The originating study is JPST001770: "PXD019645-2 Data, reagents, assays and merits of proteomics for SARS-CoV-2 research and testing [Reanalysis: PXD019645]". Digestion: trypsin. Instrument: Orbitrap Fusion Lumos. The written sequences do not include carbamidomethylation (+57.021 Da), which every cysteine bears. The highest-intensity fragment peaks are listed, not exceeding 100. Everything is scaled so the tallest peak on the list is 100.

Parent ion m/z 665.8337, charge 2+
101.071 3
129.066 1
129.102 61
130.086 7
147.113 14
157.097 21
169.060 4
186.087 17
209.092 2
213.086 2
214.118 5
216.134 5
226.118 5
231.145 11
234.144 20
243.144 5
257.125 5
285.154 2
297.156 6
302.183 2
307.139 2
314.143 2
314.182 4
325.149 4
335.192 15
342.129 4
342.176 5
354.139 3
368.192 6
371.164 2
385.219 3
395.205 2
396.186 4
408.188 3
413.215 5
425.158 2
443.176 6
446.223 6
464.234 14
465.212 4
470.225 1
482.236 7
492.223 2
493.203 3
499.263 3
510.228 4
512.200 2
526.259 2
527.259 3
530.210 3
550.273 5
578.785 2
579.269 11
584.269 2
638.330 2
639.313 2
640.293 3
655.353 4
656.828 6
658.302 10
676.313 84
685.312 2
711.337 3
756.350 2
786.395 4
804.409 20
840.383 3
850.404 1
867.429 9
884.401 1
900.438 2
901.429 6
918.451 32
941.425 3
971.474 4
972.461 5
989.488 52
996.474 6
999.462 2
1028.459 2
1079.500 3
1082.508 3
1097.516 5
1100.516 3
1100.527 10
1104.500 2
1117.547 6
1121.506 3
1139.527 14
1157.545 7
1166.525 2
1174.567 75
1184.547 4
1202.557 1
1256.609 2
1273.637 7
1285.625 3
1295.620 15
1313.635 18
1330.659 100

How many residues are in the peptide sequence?
It contains 13 residues.

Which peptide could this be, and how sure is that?
GVGQANKPDETSK, 0.99

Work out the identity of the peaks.
Imm-Q at 101.071, a(2) at 129.102, y(1)-17 at 130.086, y(1) at 147.113, b(2) at 157.097, GQ internal at 186.087, PD internal at 213.086, b(3) at 214.118, y(2)-18 at 216.134, y(2) at 234.144, NK internal at 243.144, GQA internal at 257.125, VGQ internal at 285.154, QAN internal at 314.143, a(4) at 314.182, b(4)-17 at 325.149, y(3) at 335.192, PDE internal at 342.129, b(4) at 342.176, b(8)-17^2+ at 368.192, GQAN internal at 371.164, a(5) at 385.219, b(5)-18 at 395.205, b(5)-17 at 396.186, b(5) at 413.215, PDET internal at 443.176, y(4)-18 at 446.223, y(4) at 464.234, KPDE internal at 470.225, a(6) at 499.263, b(6)-17 at 510.228, b(6) at 527.259, PDETS internal at 530.210, y(10)-18^2+ at 550.273, y(11)-18^2+ at 578.785, b(12)-17^2+ at 584.269, b(7)-17 at 638.330, b(7) at 655.353, prec-18^2+ at 656.828, y(6)-18 at 658.302, y(6) at 676.313, y(7)-18 at 786.395, y(7) at 804.409, b(9)-17 at 850.404, b(9) at 867.429, y(8)-18 at 900.438, y(8)-17 at 901.429, y(8) at 918.451, y(9)-18 at 971.474, y(9)-17 at 972.461, y(9) at 989.488, b(10) at 996.474, b(11)-18 at 1079.500, b(11) at 1097.516, y(10)-17 at 1100.527, y(10) at 1117.547, y(11)-17 at 1157.545, y(11) at 1174.567, b(12) at 1184.547, y(12)-17 at 1256.609, y(12) at 1273.637, prec at 1330.659

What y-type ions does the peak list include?
y1, y2, y3, y4, y6, y7, y8, y9, y10, y11 and y12.